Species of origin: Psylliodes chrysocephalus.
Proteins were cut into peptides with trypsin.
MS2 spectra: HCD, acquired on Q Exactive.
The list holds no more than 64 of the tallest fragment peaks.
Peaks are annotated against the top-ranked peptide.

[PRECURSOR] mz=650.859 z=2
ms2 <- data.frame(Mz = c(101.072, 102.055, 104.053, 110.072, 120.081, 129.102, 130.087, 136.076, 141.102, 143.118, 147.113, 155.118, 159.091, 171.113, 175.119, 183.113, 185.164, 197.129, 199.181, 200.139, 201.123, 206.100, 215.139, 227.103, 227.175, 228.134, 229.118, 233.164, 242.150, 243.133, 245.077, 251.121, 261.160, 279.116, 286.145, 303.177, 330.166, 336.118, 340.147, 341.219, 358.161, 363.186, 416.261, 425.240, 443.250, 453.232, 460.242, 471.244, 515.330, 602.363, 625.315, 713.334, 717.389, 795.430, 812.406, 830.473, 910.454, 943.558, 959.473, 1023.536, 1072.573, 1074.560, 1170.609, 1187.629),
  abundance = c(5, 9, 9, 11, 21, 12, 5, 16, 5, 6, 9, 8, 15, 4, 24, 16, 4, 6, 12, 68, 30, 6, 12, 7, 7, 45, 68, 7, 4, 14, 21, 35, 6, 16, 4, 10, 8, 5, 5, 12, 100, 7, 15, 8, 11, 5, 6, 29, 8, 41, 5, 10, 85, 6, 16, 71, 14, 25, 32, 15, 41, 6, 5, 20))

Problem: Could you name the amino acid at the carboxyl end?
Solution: Arginine, written R.

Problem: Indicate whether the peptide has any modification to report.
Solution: No, none to report.

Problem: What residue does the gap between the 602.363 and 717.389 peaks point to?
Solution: Observed difference: 115.026. Matching residue: aspartate (D). Residue mass: 115.027.

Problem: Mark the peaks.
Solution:
175.12	y1 +R
303.18	y2 +Q
416.26	y3 +L
515.33	y4 +V
602.36	y5 +S
717.39	y6 +D
830.47	y7 +I
943.56	y8 +L
1187.63	y10 +DE
229.12	b2 +ID
358.16	b3 +E
471.24	b4 +L
1170.61	y10-NH3
340.15	b3-H2O
453.23	b4-H2O
201.12	a2
330.17	a3
443.25	a4
199.18	int LI-CO
215.14	int EL-CO
227.18	int LI
242.15	int LQ
243.13	int EL
245.08	int DE
341.22	int VLQ
101.07	immonium Q
102.06	immonium E

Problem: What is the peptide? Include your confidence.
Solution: IDELIDSVLQR (prob. 0.99)

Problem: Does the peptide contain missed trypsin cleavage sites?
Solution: None present.

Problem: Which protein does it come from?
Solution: K Homology domain-containing protein (PSYICH_LOCUS3491, A0A9P0CEI0), residues 390 to 400.